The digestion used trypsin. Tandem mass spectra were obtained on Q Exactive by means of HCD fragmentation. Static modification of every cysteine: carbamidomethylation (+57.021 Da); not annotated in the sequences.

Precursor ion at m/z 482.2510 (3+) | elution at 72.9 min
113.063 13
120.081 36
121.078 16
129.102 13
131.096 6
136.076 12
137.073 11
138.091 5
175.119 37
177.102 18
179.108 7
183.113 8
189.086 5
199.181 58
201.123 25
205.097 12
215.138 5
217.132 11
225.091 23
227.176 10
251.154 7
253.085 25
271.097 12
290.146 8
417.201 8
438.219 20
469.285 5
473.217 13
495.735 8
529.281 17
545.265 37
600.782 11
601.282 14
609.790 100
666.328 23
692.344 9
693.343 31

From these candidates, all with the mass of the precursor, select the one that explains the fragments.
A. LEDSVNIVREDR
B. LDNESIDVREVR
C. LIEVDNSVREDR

C fits best. Matching the b and y ions to the spectrum gives 3 for A, 2 for B and 8 for C.

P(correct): 99%
Peak identities:
  175.12 y1
  199.18 a2
  227.18 b2
  290.15 y2
  438.22 y7^2+
  495.74 y8^2+
  545.27 y9^2+
  600.78 y10-18^2+
  601.28 y10-17^2+
  609.79 y10^2+
  666.33 y11^2+